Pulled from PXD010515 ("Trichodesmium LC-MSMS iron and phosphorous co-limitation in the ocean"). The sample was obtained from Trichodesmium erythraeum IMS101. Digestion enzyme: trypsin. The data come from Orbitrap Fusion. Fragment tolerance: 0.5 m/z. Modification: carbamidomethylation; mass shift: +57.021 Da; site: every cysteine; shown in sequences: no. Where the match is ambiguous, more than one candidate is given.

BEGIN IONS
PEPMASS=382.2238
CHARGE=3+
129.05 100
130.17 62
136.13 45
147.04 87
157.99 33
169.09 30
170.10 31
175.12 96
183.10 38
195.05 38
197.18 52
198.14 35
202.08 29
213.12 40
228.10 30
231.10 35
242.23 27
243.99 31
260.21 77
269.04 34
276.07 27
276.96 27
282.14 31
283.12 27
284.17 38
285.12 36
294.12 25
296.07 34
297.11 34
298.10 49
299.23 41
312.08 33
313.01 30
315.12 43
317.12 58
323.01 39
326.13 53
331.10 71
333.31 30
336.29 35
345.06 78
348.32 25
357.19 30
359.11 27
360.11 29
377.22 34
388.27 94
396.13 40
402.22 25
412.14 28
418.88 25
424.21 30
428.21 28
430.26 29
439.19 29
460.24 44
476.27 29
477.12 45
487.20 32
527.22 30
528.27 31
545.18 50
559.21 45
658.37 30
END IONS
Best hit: KTEADIVAGLK
Confidence: 0.99
Mods: none
Calculated mass: 1143.6499 Da
Precursor mass error: -0.3 ppm
Bonds covered: 8 of 10
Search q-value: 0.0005
From protein: Two component transcriptional regulator, winged helix family (Tery_0675, Q118G2)
Protein's organism: Trichodesmium erythraeum
Observed mass: 1143.650 Da
Order not shown by the fragments: K1-E3
Peak identities:
129.05  y1-H2O+
388.27  y4+
147.04  y1+
260.21  y2+
331.10  a3+
317.12  y3+
545.18  b5+
487.20  y5+
658.37  b6+
202.08  a2+
430.26  b4+
412.14  b4-H2O+
359.11  b3+
402.22  a4+